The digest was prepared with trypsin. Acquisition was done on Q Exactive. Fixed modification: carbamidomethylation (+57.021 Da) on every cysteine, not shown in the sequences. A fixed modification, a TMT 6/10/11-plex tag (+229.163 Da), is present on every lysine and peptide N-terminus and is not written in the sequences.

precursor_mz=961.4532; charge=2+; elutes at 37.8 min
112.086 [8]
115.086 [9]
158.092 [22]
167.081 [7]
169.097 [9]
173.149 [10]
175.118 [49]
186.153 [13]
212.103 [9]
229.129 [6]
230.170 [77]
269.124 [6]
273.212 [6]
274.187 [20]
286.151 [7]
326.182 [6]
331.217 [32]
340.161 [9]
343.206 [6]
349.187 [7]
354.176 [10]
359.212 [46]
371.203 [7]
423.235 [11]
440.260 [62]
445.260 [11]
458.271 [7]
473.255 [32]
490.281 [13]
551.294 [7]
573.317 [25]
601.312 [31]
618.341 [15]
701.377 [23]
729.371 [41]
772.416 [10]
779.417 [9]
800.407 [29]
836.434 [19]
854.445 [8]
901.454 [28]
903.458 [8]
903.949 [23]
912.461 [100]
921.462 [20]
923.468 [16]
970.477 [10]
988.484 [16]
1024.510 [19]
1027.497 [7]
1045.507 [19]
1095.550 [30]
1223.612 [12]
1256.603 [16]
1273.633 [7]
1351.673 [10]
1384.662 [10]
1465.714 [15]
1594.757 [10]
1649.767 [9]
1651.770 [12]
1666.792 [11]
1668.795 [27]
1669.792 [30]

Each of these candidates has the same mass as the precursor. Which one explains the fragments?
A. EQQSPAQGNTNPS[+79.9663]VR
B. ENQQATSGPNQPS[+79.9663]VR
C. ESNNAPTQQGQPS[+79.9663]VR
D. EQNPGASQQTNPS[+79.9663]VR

(B)
Series b and y, matched ions: 4 for A, 12 for B, 5 for C and 5 for D.

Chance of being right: 99%
Matched peaks:
ion	m/z
y1	175.12
y2	274.19
b1	359.21
b2	473.26
b3	601.31
b4	729.37
b5	800.41
b6	901.45
b7	988.48
b8	1045.51
b10	1256.60
b11	1384.66
y1-NH3	158.09
y3-H3PO4	343.21
y4-H3PO4	440.26
y7-H3PO4	779.42
y8-H3PO4	836.43
y9-H3PO4	923.47
y10-H3PO4	1024.51
y11-H3PO4	1095.55
y12-H3PO4	1223.61
y13-H3PO4	1351.67
y14-H3PO4	1465.71
b7-H2O	970.48
b8-H2O	1027.50
a1	331.22
a2	445.26
a3	573.32
a4	701.38
a5	772.42
p-H3PO4^2	912.46
internal PN	212.10
internal GPN	269.12
internal PNQ	340.16
Imm-R-NH3	112.09
whole tag	230.17